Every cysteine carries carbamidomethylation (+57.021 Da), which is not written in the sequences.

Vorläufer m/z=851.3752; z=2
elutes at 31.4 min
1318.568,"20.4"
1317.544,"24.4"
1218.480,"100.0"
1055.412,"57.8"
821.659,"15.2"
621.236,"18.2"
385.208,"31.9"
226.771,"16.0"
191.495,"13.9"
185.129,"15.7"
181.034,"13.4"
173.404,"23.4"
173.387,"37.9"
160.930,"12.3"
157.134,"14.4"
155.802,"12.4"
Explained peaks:
1055.41,y9
1218.48,y10
1317.54,y11
185.13,b2
385.21,b4
157.13,a2
Interpretation: AIAEVYGCDDAQDKF
Conf.: 90%
PTMs: only the fixed ones
Formula: C73H108N18O27S
Mass error: +0.4 ppm
Bond coverage: 4 of 14
Protein match: Catalase-peroxidase (katG, A0A0D8FQQ1)
Species: Ferrimicrobium acidiphilum
Precursor neutral mass: 1700.736 Da
Termini: one end was not made by the enzyme
Residues whose order the peaks leave open: A1-I2, A3-E4, G7-F15

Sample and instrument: Sampled organism(s): Ferrimicrobium acidiphilum DSM 19497. Digestion: trypsin. Spectra were acquired by HCD fragmentation; the instrument was Orbitrap Fusion.